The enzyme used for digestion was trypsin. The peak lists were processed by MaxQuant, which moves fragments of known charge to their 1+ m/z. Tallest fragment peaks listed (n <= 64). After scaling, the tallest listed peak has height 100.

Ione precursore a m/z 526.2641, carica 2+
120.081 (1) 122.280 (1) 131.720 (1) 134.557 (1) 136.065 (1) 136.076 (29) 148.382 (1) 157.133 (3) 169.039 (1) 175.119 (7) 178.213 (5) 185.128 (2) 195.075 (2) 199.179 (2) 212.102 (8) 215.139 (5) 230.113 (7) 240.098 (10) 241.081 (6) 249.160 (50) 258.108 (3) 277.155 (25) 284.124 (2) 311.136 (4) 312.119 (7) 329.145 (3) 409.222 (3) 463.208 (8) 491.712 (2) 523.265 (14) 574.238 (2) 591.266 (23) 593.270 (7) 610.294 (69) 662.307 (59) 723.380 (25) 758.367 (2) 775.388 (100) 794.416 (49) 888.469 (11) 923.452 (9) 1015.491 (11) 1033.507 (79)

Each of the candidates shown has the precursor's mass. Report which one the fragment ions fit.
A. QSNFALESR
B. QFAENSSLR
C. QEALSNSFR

C (QEALSNSFR). Looking at matched b and y ions, we get 2 for A, 2 for B and 9 for C.

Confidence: 0.99
Fragment assignments:
m/z 120.081: F immonium
m/z 175.119: y1
m/z 230.113: a2
m/z 240.098: b2-H2O
m/z 241.081: b2-NH3
m/z 258.108: b2
m/z 311.136: b3-H2O
m/z 312.119: b3-NH3
m/z 329.145: b3
m/z 409.222: y3
m/z 523.265: y4
m/z 593.270: y5-NH3
m/z 610.294: y5
m/z 723.380: y6
m/z 794.416: y7
m/z 923.452: y8